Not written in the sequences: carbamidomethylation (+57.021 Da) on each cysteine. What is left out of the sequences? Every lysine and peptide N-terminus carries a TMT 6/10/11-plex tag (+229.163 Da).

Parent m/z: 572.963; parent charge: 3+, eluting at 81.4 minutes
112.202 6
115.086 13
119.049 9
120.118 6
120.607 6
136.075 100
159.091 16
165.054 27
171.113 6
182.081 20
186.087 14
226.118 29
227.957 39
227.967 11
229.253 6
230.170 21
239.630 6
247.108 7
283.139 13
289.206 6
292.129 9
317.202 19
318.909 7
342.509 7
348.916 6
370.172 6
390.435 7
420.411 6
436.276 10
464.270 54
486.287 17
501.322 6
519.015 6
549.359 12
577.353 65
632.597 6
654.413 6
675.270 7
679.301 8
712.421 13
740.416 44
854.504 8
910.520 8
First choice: SFLYLGQPQGSQY
How sure: 0.99
Formula: C77[13C]4H118N17[15N]O23
Monoisotopic mass: 1715.8722 Da
Cleavages seen: 7 of 12
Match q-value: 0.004
Measured neutral mass: 1715.867 Da
Residues whose order the peaks leave open: L5-G6, P8-Q12
Annotated peaks:
182.081	y1
679.301	y6
317.202	b1
464.270	b2
577.353	b3
740.416	b4
910.520	b6
292.129	y2-H2O
289.206	a1
436.276	a2
549.359	a3
712.421	a4
171.113	internal LG
186.087	internal GQ
226.118	internal QP
283.139	internal GQP
370.172	internal PQGS
136.075	imm. Y
230.170	tag ion

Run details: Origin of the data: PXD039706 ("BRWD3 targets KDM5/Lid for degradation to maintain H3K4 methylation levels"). The sample under study is from Drosophila melanogaster. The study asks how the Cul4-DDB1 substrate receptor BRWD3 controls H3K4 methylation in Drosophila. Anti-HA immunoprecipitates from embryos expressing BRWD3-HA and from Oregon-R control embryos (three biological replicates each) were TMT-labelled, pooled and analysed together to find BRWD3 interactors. Conditions of this sample: material: embryos; time: 18-24 h after egg laying; extract: anti-HA immunoprecipitation; mixed conditions: BRWD3-HA IP and Oregon-R control IP, 3 replicates each. The proteins had been digested by trypsin. The fragmentation method was HCD, and the measurements were made on Orbitrap Fusion.